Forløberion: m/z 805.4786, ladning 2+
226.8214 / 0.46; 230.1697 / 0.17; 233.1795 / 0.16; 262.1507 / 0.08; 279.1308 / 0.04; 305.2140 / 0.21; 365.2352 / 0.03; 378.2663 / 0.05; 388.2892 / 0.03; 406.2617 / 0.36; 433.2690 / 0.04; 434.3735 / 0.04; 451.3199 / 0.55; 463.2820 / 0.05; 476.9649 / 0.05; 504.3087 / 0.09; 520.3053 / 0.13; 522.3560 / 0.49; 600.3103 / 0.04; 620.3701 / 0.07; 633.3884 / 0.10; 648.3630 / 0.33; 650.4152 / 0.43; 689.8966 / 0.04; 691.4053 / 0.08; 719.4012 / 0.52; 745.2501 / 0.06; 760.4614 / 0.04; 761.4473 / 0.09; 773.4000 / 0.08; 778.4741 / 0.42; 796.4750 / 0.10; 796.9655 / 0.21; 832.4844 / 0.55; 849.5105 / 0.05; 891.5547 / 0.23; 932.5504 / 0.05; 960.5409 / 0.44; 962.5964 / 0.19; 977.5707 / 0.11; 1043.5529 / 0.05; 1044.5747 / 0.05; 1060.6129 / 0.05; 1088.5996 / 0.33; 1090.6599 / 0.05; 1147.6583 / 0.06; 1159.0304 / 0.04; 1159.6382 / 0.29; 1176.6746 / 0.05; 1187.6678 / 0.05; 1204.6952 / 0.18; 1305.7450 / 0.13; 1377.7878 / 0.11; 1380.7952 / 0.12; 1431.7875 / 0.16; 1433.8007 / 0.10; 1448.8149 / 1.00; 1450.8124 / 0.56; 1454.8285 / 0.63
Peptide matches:
1. (tmtpro)-TGGQALQQAK(tmtpro) (confidence 99%)
Mass error: -1.1 ppm
Cleavages seen: 9 of 9
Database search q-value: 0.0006
Precursor neutral mass: 1608.943 Da
Residues whose order the peaks leave open: none
Peaks accounted for:
305.2140	tag ion
378.2663	a1
406.2617	b1
451.3199	y1
463.2820	b2
520.3053	b3
522.3560	y2
620.3701	a4
633.3884	y3-NH3
648.3630	b4
650.4152	y3
691.4053	a5
719.4012	b5
760.4614	y4-H2O
761.4473	y4-NH3
778.4741	y4
796.4750	precursor-H2O++
796.9655	precursor-NH3++
832.4844	b6
891.5547	y5
932.5504	a7
960.5409	b7
962.5964	y6
1060.6129	a8
1088.5996	b8
1090.6599	y7
1159.6382	b9
1187.6678	y9-NH3
1204.6952	y9

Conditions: Proteins were proteolysed with trypsin. The instrument in this experiment was Orbitrap Fusion Lumos.